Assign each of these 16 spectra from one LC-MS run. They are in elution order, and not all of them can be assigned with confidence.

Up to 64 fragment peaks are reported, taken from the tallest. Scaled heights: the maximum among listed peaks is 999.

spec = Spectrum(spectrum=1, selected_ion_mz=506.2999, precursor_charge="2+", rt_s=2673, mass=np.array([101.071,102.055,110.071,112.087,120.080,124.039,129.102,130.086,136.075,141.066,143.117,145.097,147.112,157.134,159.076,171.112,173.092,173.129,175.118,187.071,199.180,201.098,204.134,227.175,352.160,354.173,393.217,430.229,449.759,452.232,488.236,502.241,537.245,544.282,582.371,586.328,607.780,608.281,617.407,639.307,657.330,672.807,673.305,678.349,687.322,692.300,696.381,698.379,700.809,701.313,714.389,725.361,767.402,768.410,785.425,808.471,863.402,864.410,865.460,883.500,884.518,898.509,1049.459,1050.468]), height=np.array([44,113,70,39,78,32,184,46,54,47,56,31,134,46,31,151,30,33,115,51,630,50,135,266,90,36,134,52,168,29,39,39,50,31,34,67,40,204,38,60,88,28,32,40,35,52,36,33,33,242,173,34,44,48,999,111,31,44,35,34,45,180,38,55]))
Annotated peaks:
- 147.112: y1 +K
- 204.134: y2 +G
- 430.229: y4 +PE
- 586.328: y5 +R
- 714.389: y6 +Q
- 785.425: y7 +A
- 393.217: y7++
- 898.509: y8 +L
- 449.759: y8++
- 227.175: b2 +LL
- 582.371: b5 +AQR
- 808.471: b7 +PE
- 129.102: y1-H2O
- 130.086: y1-NH3
- 696.381: y6-H2O
- 199.180: a2
- 159.076: internal EG-CO
- 187.071: internal EG
- 101.071: imm Q
- 102.055: imm E
- 112.087: imm R-NH3
Candidate sequences:
- LLAQRPEGK (prob. 99%)

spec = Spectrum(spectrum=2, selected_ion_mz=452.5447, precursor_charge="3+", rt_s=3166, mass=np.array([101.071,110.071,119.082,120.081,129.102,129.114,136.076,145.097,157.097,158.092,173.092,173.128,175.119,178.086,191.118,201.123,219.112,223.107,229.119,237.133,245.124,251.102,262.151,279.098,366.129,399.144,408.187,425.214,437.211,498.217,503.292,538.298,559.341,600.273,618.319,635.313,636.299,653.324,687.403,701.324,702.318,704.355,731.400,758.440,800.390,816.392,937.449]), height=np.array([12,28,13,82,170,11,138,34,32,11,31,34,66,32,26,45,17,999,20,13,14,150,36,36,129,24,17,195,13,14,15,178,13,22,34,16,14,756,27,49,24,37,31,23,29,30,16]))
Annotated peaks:
- 175.119: y1 +R
- 437.211: y3 +FD
- 219.112: y3++
- 600.273: y4 +Y
- 701.324: y5 +T
- 800.390: y6 +V
- 937.449: y7 +H
- 157.097: b2 +GV
- 158.092: y1-NH3
- 636.299: b6-H2O
- 129.102: a2
- 110.071: imm H
- 120.081: imm F
- 129.114: imm R
- 136.076: imm Y
Candidate sequences:
- GVTC[+57.0215]HVTYFDR isolated at M+1 (prob. 95%)

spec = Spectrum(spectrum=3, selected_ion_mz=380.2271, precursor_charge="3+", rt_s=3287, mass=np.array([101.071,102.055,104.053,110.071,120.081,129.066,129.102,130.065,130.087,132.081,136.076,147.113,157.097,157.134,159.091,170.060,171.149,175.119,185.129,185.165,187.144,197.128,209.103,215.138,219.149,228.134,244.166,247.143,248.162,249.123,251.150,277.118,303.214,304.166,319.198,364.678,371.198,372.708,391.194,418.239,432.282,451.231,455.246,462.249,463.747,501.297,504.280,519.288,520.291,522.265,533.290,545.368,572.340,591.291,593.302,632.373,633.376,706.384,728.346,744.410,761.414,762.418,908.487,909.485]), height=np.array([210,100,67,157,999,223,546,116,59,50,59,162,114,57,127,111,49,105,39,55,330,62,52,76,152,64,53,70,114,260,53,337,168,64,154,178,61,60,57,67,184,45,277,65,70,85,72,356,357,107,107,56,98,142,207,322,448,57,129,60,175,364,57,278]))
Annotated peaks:
- 147.113: y1 +K
- 248.162: y2 +T
- 319.198: y3 +A
- 432.282: y4 +L
- 545.368: y5 +L
- 251.150: b2 +LH
- 451.231: b4 +AE
- 522.265: b5 +A
- 593.302: b6 +A
- 706.384: b7 +L
- 129.102: y1-H2O
- 130.087: y1-NH3
- 504.280: y10-NH3++
- 102.055: imm E
- 110.071: imm H
Candidate sequences:
- LHAEAALLATK isolated at M+1 (prob. 90%)

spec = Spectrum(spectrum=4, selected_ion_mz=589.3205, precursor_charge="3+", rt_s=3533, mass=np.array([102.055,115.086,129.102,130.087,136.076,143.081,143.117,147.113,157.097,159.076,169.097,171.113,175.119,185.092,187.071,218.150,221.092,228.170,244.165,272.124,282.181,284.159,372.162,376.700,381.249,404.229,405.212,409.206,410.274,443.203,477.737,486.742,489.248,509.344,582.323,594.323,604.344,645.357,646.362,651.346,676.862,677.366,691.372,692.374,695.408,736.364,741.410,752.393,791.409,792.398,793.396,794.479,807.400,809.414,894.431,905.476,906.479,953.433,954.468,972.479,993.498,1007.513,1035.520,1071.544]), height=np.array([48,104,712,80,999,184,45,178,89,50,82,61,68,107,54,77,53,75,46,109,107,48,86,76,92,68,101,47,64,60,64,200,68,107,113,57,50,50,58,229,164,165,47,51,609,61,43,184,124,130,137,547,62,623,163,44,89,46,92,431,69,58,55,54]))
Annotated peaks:
- 147.113: y1 +K
- 409.206: y3 +FD
- 594.323: y5 +GK
- 651.346: y6 +G
- 752.393: y7 +T
- 376.700: y7++
- 809.414: y8 +G
- 405.212: y8++
- 972.479: y9 +Y
- 486.742: y9++
- 1071.544: y10 +V
- 676.862: y13++ +PAL
- 187.071: b2 +AD
- 582.323: b6
- 695.408: b7 +L
- 794.479: b8 +V
- 129.102: y1-H2O
- 130.087: y1-NH3
- 791.409: y8-H2O
- 954.468: y9-H2O
- 477.737: y9-H2O++
- 159.076: a2
- 169.097: internal PA
- 221.092: internal YG
- 228.170: internal VK
- 282.181: internal PAL
- 381.249: internal PALV
- 410.274: internal KPAL
- 136.076: imm Y
- 677.366: y13++ isotope
Candidate sequences:
- ADVKPALVYGTGGKFDK (prob. 99%)

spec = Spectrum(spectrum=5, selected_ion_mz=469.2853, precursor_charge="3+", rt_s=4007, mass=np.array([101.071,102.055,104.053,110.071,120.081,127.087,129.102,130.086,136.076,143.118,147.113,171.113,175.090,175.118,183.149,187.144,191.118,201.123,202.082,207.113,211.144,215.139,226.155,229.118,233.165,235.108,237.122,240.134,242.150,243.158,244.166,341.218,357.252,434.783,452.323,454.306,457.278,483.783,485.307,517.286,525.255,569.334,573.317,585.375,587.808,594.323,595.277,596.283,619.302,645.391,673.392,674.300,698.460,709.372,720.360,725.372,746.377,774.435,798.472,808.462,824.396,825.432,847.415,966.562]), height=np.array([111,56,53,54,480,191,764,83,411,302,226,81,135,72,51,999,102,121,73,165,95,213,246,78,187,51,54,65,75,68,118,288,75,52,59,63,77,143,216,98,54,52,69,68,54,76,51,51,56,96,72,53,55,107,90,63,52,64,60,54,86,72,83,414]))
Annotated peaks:
- 147.113: y1 +K
- 485.307: y5
- 243.158: y5++
- 798.472: y8 +AEL
- 966.562: y10 +PA
- 483.783: y10++
- 215.139: b2 +TL
- 808.462: b8
- 129.102: y1-H2O
- 130.086: y1-NH3
- 187.144: a2
- 240.134: internal PAA
- 242.150: internal AAV
- 594.323: internal PKPAAE
- 102.055: imm E
Candidate sequences:
- TLPKPAAELPAAVK (prob. 85%)
- anything else (prob. 15%)

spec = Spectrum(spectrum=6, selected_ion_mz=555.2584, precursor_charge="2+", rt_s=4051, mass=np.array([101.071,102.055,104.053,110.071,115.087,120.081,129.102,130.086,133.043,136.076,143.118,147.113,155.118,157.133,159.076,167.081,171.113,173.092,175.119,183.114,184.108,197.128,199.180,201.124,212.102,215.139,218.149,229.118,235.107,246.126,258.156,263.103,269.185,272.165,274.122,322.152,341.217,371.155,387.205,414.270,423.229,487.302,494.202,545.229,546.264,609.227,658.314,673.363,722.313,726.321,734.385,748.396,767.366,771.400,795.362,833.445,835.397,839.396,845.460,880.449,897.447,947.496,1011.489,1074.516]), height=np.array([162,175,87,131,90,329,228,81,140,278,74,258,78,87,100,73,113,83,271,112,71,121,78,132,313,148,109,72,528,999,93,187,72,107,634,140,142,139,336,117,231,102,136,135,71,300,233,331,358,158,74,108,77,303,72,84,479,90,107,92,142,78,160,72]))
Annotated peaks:
- 175.119: y1 +R
- 322.152: y2 +M[+15.9949]
- 494.202: y4 +GD
- 609.227: y5 +D
- 722.313: y6 +I
- 835.397: y7 +L
- 274.122: b2 +C[+57.0215]L
- 387.205: b3 +L
- 258.156: y2-CH4SO
- 545.229: y5-CH4SO
- 658.314: y6-CH4SO
- 771.400: y7-CH4SO
- 133.043: a1
- 246.126: a2
- 104.053: imm M
Candidate sequences:
- C[+57.0215]LLIDGDM[+15.9949]R isolated at M+1 (prob. 99%)

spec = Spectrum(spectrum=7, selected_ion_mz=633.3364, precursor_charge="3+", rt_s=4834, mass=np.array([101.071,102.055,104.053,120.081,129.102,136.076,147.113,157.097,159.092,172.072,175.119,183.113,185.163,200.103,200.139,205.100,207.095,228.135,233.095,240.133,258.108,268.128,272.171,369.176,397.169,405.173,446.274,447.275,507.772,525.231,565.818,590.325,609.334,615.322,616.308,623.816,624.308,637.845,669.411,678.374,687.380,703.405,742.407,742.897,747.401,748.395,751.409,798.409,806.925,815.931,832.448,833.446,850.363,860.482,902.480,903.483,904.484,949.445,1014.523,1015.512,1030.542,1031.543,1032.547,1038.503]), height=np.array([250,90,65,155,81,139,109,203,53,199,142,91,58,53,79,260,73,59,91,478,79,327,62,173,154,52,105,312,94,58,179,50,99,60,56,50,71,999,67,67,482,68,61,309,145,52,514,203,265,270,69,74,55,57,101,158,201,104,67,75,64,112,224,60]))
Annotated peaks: none
Candidate sequences: none found

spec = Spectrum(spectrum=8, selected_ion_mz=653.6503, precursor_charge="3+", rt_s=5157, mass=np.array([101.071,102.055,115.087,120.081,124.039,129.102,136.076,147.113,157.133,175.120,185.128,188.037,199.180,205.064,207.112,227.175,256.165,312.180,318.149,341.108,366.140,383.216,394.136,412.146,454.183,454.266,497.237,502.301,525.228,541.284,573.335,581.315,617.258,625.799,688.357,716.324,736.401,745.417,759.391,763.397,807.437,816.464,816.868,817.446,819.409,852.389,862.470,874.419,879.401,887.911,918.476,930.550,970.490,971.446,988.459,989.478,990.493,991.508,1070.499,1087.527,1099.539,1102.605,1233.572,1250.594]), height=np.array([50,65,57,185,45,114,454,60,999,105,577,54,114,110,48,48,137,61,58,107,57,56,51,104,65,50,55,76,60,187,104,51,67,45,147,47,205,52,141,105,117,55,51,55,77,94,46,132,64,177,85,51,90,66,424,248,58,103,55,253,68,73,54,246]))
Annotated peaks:
- 175.120: y1 +R
- 312.180: y2 +H
- 383.216: y3 +A
- 541.284: y5 +SA
- 688.357: y6 +F
- 759.391: y7 +A
- 874.419: y8 +D
- 988.459: y9 +N
- 1087.527: y10 +V
- 1250.594: y11 +Y
- 625.799: y11++
- 816.868: y15++
- 852.389: y16++ +A
- 887.911: y17++ +A
- 185.128: b2 +AL
- 256.165: b3 +A
- 1070.499: y10-NH3
- 1233.572: y11-NH3
- 879.401: y17-NH3++
- 157.133: a2
- 341.108: internal AN[-17.0265]GD
- 120.081: imm F
- 136.076: imm Y
Candidate sequences:
- ALAAN[-17.0265]GDIYVNDAFSAAHR (prob. 70%)
- anything else (prob. 30%)

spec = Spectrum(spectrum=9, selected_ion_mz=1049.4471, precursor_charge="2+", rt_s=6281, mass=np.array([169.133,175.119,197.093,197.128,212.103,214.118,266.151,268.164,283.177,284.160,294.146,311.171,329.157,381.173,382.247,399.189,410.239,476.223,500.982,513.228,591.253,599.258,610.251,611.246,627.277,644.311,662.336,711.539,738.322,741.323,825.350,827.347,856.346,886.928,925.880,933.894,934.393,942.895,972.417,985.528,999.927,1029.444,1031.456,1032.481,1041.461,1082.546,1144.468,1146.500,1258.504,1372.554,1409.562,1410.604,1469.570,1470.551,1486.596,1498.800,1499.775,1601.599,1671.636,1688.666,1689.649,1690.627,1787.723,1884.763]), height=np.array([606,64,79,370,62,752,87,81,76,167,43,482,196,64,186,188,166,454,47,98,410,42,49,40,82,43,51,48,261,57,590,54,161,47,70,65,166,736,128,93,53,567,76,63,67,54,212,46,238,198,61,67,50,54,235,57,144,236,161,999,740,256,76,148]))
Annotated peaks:
- 175.119: y1 +R
- 329.157: y3 +N[-17.0265]G
- 476.223: y4 +F
- 591.253: y5 +D
- 738.322: y6 +F
- 825.350: y7 +S
- 972.417: y8 +F
- 1029.444: y9 +G
- 1144.468: y10 +D
- 1258.504: y11 +N
- 1372.554: y12 +N
- 1486.596: y13 +N
- 1688.666: y15 +SD
- 1787.723: y16 +V
- 1884.763: y17 +P
- 942.895: y17++
- 999.927: y18++ +N
- 214.118: b2 +VN
- 311.171: b3 +P
- 410.239: b4 +V
- 1469.570: y13-NH3
- 1671.636: y15-NH3
- 933.894: y17-H2O++
- 934.393: y17-NH3++
- 197.093: b2-NH3
- 294.146: b3-NH3
- 283.177: a3
- 382.247: a4
- 169.133: internal PV-CO
- 197.128: internal PV
- 212.103: internal NP
- 266.151: internal PVS-H2O
- 284.160: internal PVS
- 399.189: internal PVSD
- 513.228: internal PVSDN
Candidate sequences:
- VNPVSDNNNDGFSFDFN[-17.0265]GR (prob. 75%)
- anything else (prob. 25%)

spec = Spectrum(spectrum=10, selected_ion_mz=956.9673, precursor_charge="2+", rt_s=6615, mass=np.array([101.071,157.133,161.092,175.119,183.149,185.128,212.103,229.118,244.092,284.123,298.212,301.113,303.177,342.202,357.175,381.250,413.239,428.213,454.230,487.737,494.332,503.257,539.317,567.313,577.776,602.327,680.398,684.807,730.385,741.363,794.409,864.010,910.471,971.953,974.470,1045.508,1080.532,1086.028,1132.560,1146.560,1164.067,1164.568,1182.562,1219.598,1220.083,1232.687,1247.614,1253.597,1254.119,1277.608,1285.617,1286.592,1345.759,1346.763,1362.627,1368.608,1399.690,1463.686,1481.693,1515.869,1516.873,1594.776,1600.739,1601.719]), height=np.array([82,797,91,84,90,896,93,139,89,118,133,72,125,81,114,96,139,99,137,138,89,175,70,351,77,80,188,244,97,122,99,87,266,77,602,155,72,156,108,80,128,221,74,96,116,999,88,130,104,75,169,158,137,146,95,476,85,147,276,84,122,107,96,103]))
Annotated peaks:
- 161.092: y2 +AA
- 794.409: b7
- 1368.608: b13
- 684.807: b13++
- 1481.693: b14 +I
- 1594.776: b15 +I
- 1463.686: b14-H2O
Candidate sequences:
- TLAHELEAN[-17.0265]GYADIIGTAA (prob. 35%)
- anything else (prob. 65%)

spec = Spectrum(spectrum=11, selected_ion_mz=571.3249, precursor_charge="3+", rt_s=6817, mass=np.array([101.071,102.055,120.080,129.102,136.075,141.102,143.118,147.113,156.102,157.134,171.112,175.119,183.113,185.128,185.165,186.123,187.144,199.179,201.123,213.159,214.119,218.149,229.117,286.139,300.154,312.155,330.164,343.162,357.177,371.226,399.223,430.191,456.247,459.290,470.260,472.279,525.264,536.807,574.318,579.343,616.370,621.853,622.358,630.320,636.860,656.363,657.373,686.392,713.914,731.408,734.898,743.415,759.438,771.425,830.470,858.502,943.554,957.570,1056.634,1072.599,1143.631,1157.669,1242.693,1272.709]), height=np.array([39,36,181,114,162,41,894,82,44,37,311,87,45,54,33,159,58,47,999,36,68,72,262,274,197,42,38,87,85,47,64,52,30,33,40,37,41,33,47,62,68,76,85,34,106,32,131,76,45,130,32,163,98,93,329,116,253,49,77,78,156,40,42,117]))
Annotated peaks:
- 147.113: y1 +K
- 218.149: y2 +A
- 459.290: y4 +LQ
- 574.318: y5 +D
- 759.438: y6 +K[+57.0215]
- 858.502: y7 +V
- 957.570: y8 +V
- 1072.599: y9 +D
- 536.807: y9++
- 1143.631: y10 +A
- 1242.693: y11 +V
- 621.853: y11++
- 657.373: y12++ +A
- 713.914: y13++ +L
- 771.425: y14++ +D
- 171.112: b2 +GI
- 286.139: b3 +D
- 399.223: b4 +L
- 470.260: b5 +A
- 129.102: y1-H2O
- 201.123: y2-NH3
- 622.358: b7-H2O
- 143.118: a2
- 371.226: a4
- 157.134: internal LA-CO
- 185.128: internal LA
- 229.117: internal ID
- 300.154: internal DLA
- 357.177: internal DLQ
- 101.071: imm Q
Candidate sequences:
- GIDLAVADVVK[+57.0215]DLQAK (prob. 90%)

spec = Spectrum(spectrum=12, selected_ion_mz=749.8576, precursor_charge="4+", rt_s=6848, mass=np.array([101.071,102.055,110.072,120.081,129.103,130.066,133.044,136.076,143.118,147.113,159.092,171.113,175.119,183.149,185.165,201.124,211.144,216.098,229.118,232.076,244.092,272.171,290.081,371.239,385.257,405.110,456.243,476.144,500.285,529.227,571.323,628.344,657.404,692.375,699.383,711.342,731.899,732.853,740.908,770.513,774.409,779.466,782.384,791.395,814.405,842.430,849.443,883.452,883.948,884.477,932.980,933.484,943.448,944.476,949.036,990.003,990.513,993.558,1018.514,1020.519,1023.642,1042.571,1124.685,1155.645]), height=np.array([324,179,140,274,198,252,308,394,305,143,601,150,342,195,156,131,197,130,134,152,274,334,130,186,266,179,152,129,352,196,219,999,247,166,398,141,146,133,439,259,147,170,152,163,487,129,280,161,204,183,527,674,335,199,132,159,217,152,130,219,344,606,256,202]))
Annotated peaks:
- 175.119: y1 +R
- 272.171: y2 +P
- 371.239: y3 +V
- 500.285: y4 +E
- 571.323: y5 +A
- 628.344: y6 +G
- 699.383: y7 +A
- 814.405: y8 +D
- 943.448: y9 +E
- 229.118: b2 +ID
- 529.227: b5 +GNE
- 782.384: b14-NH3++
- 201.124: a2
- 244.092: internal DAG
- 405.110: internal C[+57.0215]ED
- 476.144: internal AC[+57.0215]ED
- 101.071: imm Q
- 102.055: imm E
- 110.072: imm H
- 120.081: imm F
- 133.044: imm C(cam)
Candidate sequences:
- IDGNEIEVPDHFTLLQAC[+57.0215]EDAGAEVPR isolated at M+1 (prob. 85%)
- anything else (prob. 15%)

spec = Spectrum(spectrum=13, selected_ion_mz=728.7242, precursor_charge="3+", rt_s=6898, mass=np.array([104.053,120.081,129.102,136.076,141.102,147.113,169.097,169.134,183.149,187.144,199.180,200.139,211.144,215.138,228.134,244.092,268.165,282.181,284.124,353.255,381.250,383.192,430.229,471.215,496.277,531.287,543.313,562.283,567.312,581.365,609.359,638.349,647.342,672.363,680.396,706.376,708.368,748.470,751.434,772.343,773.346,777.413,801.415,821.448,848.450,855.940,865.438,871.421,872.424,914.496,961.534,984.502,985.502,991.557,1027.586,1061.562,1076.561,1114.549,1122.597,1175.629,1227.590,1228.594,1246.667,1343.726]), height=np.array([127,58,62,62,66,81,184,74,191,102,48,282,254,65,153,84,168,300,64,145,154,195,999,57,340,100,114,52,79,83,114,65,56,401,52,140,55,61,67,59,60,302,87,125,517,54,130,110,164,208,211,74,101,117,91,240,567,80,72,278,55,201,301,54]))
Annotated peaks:
- 147.113: y1 +K
- 562.283: y6
- 865.438: y9 +GFV
- 1061.562: y11 +PV
- 531.287: y11++
- 244.092: b3 +DGA
- 708.368: b8
- 821.448: b9 +I
- 991.557: b11 +LG
- 496.277: b11++
- 1122.597: b12 +M
- 129.102: y1-H2O
- 961.534: y20-H2O++
- 104.053: imm M
- 120.081: imm F
Candidate sequences:
- DGAPKPAAILGMPVGFVGAAESK isolated at M+1 (prob. 90%)

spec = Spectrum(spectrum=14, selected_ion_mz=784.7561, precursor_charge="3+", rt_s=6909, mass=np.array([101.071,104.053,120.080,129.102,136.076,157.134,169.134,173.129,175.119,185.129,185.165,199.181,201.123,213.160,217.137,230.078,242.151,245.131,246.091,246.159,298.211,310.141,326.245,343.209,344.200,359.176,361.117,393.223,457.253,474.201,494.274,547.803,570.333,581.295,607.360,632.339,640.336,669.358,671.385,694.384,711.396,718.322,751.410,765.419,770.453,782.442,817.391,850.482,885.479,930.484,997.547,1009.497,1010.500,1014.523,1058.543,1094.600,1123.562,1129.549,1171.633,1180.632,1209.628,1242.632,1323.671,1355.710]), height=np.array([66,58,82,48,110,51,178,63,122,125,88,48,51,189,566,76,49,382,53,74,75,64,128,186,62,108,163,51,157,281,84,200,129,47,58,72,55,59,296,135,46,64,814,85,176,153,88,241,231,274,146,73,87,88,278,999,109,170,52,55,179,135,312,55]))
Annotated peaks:
- 175.119: y1 +R
- 246.159: y2 +A
- 343.209: y3 +P
- 457.253: y4 +N
- 570.333: y5 +L
- 671.385: y6 +T
- 770.453: y7 +V
- 930.484: y8 +C[+57.0215]
- 1058.543: y9 +Q
- 1171.633: y10 +I
- 185.129: b2 +LA
- 298.211: b3 +I
- 782.442: b8
- 1180.632: b12
- 581.295: b6-NH3
- 694.384: b7-NH3
- 765.419: b8-NH3
- 157.134: a2
- 242.151: internal GLA
- 640.336: internal PETAIQ
- 101.071: imm Q
Candidate sequences:
- LAIENGLAPETAIQC[+57.0215]VTLNPAR isolated at M+1 (prob. 99%)

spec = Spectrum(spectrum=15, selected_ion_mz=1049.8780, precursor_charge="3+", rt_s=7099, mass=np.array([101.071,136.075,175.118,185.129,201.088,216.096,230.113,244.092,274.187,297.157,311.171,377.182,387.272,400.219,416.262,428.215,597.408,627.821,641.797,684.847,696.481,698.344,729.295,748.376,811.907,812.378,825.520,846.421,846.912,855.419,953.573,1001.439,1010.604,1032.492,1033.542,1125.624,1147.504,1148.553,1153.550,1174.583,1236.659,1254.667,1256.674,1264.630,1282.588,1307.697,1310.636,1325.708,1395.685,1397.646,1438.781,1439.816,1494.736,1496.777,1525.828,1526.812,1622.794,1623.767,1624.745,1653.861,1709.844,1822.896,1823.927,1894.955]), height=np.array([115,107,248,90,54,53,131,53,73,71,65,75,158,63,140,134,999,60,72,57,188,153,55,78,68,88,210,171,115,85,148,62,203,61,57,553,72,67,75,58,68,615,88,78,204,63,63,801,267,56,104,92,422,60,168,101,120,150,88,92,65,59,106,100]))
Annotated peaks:
- 175.118: y1 +R
- 274.187: y2 +V
- 387.272: y3 +L
- 597.408: y5 +PI
- 696.481: y6 +V
- 825.520: y7 +E
- 953.573: y8 +Q
- 1010.604: y9 +G
- 1125.624: y10 +N[+0.9840]
- 1254.667: y11 +E
- 1325.708: y12 +A
- 1438.781: y13 +I
- 1525.828: y14 +S
- 1653.861: y15 +Q
- 185.129: b2 +LA
- 428.215: b4 +DQ
- 1153.550: b10
- 1282.588: b11 +E
- 641.797: b11++
- 1395.685: b12 +L
- 698.344: b12++
- 1494.736: b13 +V
- 1622.794: b14 +Q
- 811.907: b14++
- 1709.844: b15 +S
- 855.419: b15++
- 1822.896: b16 +I
- 1236.659: y11-H2O
- 1307.697: y12-H2O
- 846.421: b15-H2O++
- 846.912: b15-NH3++
- 400.219: a4
- 201.088: internal AE
- 216.096: internal QS
- 244.092: internal DQ
- 101.071: imm Q
Candidate sequences:
- LADQPLDREDELVQSIAEN[+0.9840]GQEVPILVR (prob. 99%)

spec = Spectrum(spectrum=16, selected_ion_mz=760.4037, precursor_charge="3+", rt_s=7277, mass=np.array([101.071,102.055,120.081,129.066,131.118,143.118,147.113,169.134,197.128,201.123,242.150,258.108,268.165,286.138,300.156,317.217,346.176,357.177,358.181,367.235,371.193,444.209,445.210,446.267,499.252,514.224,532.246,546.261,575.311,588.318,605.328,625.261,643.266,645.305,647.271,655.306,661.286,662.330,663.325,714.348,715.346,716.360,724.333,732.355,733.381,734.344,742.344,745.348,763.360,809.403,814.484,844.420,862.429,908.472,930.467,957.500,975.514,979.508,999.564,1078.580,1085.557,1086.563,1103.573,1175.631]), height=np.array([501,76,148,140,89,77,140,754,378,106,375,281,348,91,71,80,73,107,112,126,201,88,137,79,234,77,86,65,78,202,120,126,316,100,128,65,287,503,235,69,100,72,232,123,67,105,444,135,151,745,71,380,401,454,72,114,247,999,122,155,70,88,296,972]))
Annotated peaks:
- 147.113: y1 +K
- 317.217: y3 +AV
- 662.330: y6 +SEE
- 809.403: y7 +F
- 908.472: y8 +V
- 979.508: y9 +A
- 1078.580: y10 +V
- 1175.631: y11 +P
- 588.318: y11++
- 129.066: b2 +AG
- 258.108: b3 +E
- 371.193: b4 +L
- 499.252: b5 +Q
- 763.360: b7 +YT
- 862.429: b8 +V
- 975.514: b9 +L
- 1103.573: b10 +Q
- 645.305: y6-NH3
- 745.348: b7-H2O
- 844.420: b8-H2O
- 957.500: b9-H2O
- 1085.557: b10-H2O
- 101.071: a2
- 169.134: internal PV-CO
- 197.128: internal PV
- 201.123: internal TV
- 242.150: internal LQ
- 268.165: internal PVA
- 300.156: internal GEL
- 367.235: internal PVAV
- 102.055: imm E
- 120.081: imm F
- 1086.563: b10-H2O isotope
Candidate sequences:
- AGELQYTVLQPVAVFSEEAVK isolated at M+1 (prob. 99%)

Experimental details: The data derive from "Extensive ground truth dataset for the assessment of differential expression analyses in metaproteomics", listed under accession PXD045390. The protease here was trypsin. Run on Orbitrap Exploris 480, fragmented with HCD.